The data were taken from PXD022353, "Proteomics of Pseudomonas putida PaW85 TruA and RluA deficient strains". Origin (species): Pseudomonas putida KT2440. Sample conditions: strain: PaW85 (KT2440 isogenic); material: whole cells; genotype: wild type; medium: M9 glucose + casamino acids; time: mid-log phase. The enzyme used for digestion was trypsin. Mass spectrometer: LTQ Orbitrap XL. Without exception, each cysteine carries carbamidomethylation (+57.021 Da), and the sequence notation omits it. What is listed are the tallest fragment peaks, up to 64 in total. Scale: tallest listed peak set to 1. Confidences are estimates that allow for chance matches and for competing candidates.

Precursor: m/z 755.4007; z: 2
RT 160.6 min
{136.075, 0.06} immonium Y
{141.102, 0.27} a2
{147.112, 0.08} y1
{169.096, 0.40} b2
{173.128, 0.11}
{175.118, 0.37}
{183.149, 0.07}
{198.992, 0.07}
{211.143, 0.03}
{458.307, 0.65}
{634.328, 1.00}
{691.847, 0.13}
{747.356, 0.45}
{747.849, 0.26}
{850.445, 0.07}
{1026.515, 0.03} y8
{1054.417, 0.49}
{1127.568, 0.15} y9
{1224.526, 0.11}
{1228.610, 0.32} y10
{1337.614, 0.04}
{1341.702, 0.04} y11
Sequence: APLTTENFVQYVK (prob. 0.90)
Modifications: none | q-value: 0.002 | Protein's organism: Pseudomonas putida | Observed mass: 1508.787 Da | Order taken from the database: A1-P2, E6-V12